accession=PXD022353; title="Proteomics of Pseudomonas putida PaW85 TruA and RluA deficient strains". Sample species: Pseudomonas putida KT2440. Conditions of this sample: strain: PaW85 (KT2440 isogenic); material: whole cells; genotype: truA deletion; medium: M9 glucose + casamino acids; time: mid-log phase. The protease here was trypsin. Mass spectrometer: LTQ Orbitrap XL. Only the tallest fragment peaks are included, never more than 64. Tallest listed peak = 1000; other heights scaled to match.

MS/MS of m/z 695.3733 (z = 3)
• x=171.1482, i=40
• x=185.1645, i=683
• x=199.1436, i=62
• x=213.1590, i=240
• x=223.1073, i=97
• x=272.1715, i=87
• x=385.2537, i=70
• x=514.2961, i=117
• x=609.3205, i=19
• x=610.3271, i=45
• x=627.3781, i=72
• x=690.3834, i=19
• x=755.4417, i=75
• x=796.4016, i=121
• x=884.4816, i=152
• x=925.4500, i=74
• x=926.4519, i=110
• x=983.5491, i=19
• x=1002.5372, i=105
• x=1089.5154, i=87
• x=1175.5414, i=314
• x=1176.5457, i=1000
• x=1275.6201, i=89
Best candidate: VVITNYPEGQVEQLELPR 99%
Mods: none | Elemental formula: C93H150N24O30 | Precursor error: +1.5 ppm | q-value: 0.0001 | Source protein: Glutamine--tRNA ligase (glnS, Q88IU5) | Observed mass: 2083.098 Da | Residues whose order the peaks leave open: I3-Y6, P7-Q10, P17-R18
Fragment matches:
• x=171.1482, i=40, id=a2
• x=185.1645, i=683, id=unassigned
• x=199.1436, i=62, id=b2
• x=213.1590, i=240, id=unassigned
• x=223.1073, i=97, id=unassigned
• x=272.1715, i=87, id=y2
• x=385.2537, i=70, id=y3
• x=514.2961, i=117, id=y4
• x=609.3205, i=19, id=unassigned
• x=610.3271, i=45, id=unassigned
• x=627.3781, i=72, id=y5
• x=690.3834, i=19, id=b6
• x=755.4417, i=75, id=y6
• x=796.4016, i=121, id=unassigned
• x=884.4816, i=152, id=y7
• x=925.4500, i=74, id=unassigned
• x=926.4519, i=110, id=unassigned
• x=983.5491, i=19, id=y8
• x=1002.5372, i=105, id=unassigned
• x=1089.5154, i=87, id=unassigned
• x=1175.5414, i=314, id=unassigned
• x=1176.5457, i=1000, id=unassigned
• x=1275.6201, i=89, id=unassigned